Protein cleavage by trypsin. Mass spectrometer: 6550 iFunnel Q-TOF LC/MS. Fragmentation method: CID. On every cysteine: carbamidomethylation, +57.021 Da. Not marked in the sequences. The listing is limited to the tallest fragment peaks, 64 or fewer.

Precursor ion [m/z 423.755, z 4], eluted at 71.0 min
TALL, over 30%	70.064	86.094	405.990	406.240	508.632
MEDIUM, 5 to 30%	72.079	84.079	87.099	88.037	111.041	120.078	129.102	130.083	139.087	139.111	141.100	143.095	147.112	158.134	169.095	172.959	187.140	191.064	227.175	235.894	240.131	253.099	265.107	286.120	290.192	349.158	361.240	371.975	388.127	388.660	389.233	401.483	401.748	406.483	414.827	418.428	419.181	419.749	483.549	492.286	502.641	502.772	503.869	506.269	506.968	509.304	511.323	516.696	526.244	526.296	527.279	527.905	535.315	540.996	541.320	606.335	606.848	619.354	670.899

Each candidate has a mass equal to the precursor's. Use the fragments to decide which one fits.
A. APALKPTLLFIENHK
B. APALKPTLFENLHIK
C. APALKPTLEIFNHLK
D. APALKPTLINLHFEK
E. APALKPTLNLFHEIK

E (APALKPTLNLFHEIK). Count of matched b and y ions: 6 for A, 6 for B, 6 for C, 6 for D and 8 for E.

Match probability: 98%
Fragment annotation:
70.064: P immonium
84.079: K-17 immonium
86.094: L/I immonium
87.099: L/I immonium iso1
120.078: F immonium
129.102: y(1)-18
130.083: y(1)-17
141.100: a(2)
147.112: y(1)
169.095: b(2)
240.131: b(3)
389.233: y(3)
405.990: y(14)^4
406.240: y(14)^4 iso1
508.632: y(13)^3
526.296: y(4)
540.996: y(14)^3
606.335: y(10)^2